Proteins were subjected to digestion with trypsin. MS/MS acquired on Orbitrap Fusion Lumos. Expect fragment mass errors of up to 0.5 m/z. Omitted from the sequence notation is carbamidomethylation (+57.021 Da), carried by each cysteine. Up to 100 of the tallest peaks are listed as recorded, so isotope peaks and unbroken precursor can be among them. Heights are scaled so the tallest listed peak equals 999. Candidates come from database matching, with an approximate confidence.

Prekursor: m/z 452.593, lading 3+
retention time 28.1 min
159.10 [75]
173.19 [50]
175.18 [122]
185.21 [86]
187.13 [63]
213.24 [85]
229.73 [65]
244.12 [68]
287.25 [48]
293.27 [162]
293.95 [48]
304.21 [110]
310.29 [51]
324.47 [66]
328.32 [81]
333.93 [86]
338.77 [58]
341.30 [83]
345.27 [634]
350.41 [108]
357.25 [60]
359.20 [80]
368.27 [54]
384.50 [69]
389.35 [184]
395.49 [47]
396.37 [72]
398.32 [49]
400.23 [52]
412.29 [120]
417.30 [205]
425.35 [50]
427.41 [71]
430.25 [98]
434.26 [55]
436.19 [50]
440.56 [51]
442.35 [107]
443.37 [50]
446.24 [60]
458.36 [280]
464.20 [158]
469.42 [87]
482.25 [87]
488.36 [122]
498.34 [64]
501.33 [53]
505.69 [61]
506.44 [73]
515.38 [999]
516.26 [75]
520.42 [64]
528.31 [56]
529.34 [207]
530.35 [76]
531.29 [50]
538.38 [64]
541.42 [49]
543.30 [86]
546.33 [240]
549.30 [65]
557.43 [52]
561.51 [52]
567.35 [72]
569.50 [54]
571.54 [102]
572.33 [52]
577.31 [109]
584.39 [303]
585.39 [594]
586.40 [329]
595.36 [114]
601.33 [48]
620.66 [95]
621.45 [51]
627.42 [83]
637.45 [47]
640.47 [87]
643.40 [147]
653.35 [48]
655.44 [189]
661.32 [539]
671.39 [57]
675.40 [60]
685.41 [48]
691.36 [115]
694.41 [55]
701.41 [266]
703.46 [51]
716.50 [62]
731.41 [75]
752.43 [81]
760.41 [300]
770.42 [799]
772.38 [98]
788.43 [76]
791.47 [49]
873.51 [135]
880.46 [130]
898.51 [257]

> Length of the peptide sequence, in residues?
Length: 14 residues.

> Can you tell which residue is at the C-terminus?
Residue: arginine (R).

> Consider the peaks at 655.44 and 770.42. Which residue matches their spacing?
The gap is 114.98, which matches aspartate (D), residue mass 115.03.

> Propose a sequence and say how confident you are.
KVLAGDADAGLGLR
Estimated confidence: 85%
Other contenders: KVIAGDADAGLGLR (prob. 10%)

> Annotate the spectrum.
175.18	y1
328.32	b7++ or y3-NH3
341.30	b3
345.27	y3
412.29	b4
458.36	y4
469.42	b5
515.38	y5
516.26	y5 isotope
567.35	b6-NH3
584.39	b6
586.40	y6
637.45	b7-H2O
655.44	b7
701.41	y7
752.43	b8-H2O
770.42	b8
772.38	y8
880.46	b10-H2O
898.51	b10

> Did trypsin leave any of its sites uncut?
1 skipped, after K1.

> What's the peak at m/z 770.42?
The identity of the m/z 770.42 peak is b8: the first 8 residues (KVLAGDAD), charge 1+.

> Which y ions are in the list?
y1, y3, y4, y5, y6, y7 and y8.